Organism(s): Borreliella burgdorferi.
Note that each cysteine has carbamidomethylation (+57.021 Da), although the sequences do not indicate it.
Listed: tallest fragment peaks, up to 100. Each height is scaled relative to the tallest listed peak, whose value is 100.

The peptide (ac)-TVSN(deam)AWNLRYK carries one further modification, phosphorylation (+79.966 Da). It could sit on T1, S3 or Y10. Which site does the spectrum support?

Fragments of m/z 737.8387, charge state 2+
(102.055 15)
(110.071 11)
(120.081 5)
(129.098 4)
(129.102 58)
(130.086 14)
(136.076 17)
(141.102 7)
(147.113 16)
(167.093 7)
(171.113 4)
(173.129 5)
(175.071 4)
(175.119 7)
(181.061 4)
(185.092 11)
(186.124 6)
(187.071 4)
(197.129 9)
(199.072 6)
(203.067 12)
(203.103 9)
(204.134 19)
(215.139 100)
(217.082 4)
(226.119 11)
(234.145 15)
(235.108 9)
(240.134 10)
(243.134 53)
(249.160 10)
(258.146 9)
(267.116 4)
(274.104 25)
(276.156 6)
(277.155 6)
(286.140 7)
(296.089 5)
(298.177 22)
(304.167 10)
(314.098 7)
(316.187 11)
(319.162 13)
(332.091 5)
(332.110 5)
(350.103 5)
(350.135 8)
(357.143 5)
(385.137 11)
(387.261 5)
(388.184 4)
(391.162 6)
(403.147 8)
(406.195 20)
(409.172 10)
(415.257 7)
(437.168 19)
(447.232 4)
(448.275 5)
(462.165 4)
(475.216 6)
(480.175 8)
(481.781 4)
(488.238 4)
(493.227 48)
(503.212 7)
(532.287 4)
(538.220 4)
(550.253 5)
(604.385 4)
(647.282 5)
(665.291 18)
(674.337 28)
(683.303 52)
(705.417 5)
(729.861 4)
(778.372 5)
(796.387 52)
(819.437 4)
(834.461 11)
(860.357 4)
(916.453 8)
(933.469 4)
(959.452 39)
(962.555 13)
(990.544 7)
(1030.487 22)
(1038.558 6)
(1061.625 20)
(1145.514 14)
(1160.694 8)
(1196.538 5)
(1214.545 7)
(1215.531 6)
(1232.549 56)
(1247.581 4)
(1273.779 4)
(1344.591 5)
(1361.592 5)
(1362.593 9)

Putting the modification on Y10 matches y6 at 959.452, y7 at 1030.487 and y8 at 1145.514; putting it on S3 does not. b2 at 243.134, y6 at 959.452 and y9 at 1232.549 can be explained by Y10 but not by T1. The position is Y10, as in (ac)-TVSN(deam)AWNLRY(ph)K.

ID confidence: high, 85%
Other possibilities: LEYTEM(ox)KSDGTGK (very low, 5%)
Ion assignments (first sequence):
  215.139 a2
  129.102 y1-H2O
  1232.549 y9
  243.134 b2
  959.452 y6
  274.104 internal SN(deam)A
  1030.487 y7
  136.076 immonium Y
  147.113 y1
  130.086 y1-NH3
  1145.514 y8
  1214.545 y9-H2O
  1215.531 y9-NH3